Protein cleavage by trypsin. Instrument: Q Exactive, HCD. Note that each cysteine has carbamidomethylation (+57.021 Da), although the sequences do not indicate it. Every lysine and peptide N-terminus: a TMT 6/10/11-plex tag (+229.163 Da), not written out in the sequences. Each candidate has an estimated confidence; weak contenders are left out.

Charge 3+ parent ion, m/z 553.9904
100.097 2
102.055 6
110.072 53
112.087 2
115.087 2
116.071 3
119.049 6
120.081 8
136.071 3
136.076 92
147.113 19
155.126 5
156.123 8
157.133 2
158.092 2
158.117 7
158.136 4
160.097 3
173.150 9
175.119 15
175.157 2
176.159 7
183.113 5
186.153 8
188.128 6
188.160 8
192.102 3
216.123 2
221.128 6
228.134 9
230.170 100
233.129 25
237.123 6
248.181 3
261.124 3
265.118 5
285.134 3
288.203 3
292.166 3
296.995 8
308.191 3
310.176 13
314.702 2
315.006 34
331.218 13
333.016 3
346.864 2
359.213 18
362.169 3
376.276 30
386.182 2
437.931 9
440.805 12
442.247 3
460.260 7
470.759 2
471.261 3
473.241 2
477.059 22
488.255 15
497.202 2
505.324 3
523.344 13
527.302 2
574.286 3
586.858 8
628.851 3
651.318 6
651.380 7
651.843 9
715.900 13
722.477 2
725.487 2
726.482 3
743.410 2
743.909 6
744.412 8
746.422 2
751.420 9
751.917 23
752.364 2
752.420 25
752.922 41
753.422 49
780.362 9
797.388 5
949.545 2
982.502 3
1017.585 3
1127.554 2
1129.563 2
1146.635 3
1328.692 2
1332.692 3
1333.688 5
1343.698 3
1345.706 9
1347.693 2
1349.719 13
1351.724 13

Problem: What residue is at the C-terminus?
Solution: Lysine [K].

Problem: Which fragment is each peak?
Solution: 102.055 [E immonium] | 120.081 [F immonium] | 136.076 [Y immonium] | 230.170 [intact tag] | 331.218 [a1] | 359.213 [b1] | 376.276 [y1] | 440.805 [y3^2] | 460.260 [a2] | 488.255 [b2] | 505.324 [y4^2] | 523.344 [y2] | 586.858 [y5^2] | 651.318 [b3] | 651.380 [y6^2] | 752.364 [a4] | 780.362 [b4]

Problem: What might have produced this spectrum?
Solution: EEYEKFK, very strong

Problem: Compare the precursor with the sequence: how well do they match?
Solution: By calculation the m/z is 553.9902, which means an error of +0.3 ppm.

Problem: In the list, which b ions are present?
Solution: b1, b2, b3 and b4.

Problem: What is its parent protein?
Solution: Nebulin (Neb, A0A571BF58), residues 5466 to 5472.

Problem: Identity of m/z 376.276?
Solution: Identity of m/z 376.276: y1 - the last residue (K), charge 1+.